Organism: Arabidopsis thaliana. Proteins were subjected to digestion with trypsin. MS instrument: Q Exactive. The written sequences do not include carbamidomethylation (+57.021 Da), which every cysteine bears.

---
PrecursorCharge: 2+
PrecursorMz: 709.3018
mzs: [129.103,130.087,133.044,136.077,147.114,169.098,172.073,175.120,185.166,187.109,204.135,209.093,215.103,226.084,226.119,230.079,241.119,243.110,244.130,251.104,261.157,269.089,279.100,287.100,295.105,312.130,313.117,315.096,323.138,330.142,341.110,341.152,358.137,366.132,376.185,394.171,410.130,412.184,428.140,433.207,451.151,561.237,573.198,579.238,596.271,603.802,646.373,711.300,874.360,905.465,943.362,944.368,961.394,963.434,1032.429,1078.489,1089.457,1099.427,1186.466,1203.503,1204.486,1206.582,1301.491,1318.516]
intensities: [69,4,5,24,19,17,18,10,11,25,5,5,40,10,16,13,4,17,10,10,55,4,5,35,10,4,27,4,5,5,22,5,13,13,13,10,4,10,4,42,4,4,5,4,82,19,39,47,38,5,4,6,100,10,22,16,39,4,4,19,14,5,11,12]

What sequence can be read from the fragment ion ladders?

Precursor m/z 709.3018 at 2+ works out to 1416.589 Da neutral mass.

y ions in order from the C-terminus, measured from water plus a proton (19.018):
y1 147.114: +128.096 = K
y2 261.157: +114.043 = N
y3 376.185: +115.028 = D
y4 433.207: +57.022 = G
y5 596.271: +163.064 = Y
y6 711.300: +115.029 = D
y7 874.360: +163.060 = Y
y8 961.394: +87.034 = S
y9 1032.429: +71.035 = A
y10 1089.457: +57.028 = G
y11 1203.503: +114.046 = N
y12 1318.516: +115.013 = D
What is left from the last y ion to MH+: 99.08 = V

The match is the peptide VDNGASYDYGDNK. Its calculated mass is 1416.579 Da.

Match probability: 99%
Assigned peaks: [(147.11, "y1 +K"), (261.16, "y2 +N"), (376.19, "y3 +D"), (433.21, "y4 +G"), (596.27, "y5 +Y"), (711.30, "y6 +D"), (874.36, "y7 +Y"), (961.39, "y8 +S"), (1032.43, "y9 +A"), (1089.46, "y10 +G"), (1203.50, "y11 +N"), (1318.52, "y12 +D"), (215.10, "b2 +VD"), (129.10, "y1-18"), (130.09, "y1-17"), (244.13, "y2-17"), (579.24, "y5-17"), (944.37, "y8-17"), (1186.47, "y11-17"), (1301.49, "y12-17"), (187.11, "a2"), (172.07, "int. NG"), (230.08, "int. DN"), (243.11, "int. NGA"), (251.10, "int. SY"), (279.10, "int. YD"), (287.10, "int. DNG"), (330.14, "int. NGAS"), (358.14, "int. DNGA"), (366.13, "int. SYD"), (451.15, "int. DYGD"), (136.08, "immonium Y")]